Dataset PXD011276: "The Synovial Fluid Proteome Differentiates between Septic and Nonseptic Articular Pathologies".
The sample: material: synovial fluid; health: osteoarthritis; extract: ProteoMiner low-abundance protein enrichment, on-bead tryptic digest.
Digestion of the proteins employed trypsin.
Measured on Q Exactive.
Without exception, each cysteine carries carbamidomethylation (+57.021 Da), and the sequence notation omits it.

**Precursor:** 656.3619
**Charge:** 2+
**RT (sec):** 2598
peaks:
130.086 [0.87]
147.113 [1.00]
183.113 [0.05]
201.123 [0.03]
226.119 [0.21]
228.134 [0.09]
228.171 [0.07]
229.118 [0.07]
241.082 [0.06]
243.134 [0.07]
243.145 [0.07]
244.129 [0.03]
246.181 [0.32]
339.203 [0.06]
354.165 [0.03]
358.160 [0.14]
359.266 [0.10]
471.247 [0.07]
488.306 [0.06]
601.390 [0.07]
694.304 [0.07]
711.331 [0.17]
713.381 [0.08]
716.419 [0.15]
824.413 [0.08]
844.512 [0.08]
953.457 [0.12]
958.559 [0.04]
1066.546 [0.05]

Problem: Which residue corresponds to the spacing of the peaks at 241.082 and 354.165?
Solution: The spacing of 113.083 matches leucine or isoleucine (L/I), whose residue mass is 113.084.

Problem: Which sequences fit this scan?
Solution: (-17.03)-QELNKDLELVK (prob. 99%)

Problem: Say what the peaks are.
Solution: y(1) at 147.113 | y(1)-NH3 at 130.086 | y(2) at 246.181 | b(6) at 711.331 | y(6) at 716.419 | internal DLE at 358.160 | b(8) at 953.457 | y(3) at 359.266 | internal LN at 228.134 | y(7) at 844.512 | b(7) at 824.413 | internal EL at 243.134 | internal DL at 229.118 | internal DLEL at 471.247 | b(6)-NH3 at 694.304 | y(2)-H2O at 228.171 | y(5) at 601.390 | internal NK at 243.145 | y(4) at 488.306 | b(2) at 241.082 | b(9) at 1066.546 | y(8) at 958.559 | b(3) at 354.165 | internal KD at 244.129 | internal DL-CO at 201.123